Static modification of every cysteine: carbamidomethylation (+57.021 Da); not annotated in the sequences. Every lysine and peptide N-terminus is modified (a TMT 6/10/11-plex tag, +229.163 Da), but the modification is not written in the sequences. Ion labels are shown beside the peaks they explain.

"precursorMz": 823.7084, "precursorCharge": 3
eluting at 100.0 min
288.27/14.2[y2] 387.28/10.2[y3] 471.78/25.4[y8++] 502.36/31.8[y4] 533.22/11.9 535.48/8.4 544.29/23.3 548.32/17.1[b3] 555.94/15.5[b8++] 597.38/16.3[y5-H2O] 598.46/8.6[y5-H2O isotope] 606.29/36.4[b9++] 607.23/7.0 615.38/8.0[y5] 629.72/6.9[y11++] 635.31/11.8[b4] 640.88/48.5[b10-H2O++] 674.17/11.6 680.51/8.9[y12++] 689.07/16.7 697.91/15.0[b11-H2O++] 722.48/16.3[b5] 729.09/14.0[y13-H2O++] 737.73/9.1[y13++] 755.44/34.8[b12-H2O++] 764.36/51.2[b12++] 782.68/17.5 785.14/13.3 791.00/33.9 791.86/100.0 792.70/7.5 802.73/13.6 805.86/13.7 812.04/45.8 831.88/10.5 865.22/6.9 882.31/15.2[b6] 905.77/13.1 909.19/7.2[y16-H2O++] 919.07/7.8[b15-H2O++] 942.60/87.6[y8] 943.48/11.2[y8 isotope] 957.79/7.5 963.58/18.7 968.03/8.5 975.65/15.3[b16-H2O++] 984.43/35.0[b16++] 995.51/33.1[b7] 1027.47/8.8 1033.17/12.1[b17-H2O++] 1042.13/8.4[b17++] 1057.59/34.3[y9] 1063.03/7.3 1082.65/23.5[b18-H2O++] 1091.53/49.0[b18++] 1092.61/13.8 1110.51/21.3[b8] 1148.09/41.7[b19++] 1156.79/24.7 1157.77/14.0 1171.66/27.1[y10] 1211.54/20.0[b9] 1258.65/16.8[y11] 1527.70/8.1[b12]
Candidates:
#1 CSASSCLDTSNDPDDLDVLR [firm, 99%]
Mods: only the fixed ones
Formula: C95[13C]4H162N27[15N]O41S2
Monoisotopic mass: 2468.0998 Da
Precursor error: +1.4 ppm
Bonds covered: 15 of 19
Protein: snRNA-activating protein complex subunit 4 (SNAPC4, Q5SXM2)
Measured neutral mass: 2468.103 Da

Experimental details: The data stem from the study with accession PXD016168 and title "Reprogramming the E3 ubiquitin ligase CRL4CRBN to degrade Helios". Taxon: Homo sapiens. Experimental condition: run type: fraction series; strain: Jurkat; material: cells; health: T-cell acute lymphoblastic leukemia cell line; time: 4 hours; tmt channels: vehicle (DMSO) x3, ALV1 1 µM, ALV2 1 µM; fraction: 14. Digestion was done with trypsin. Fragmentation by CID; spectra measured on Orbitrap Fusion Lumos. Fragment tolerance: 0.5 m/z.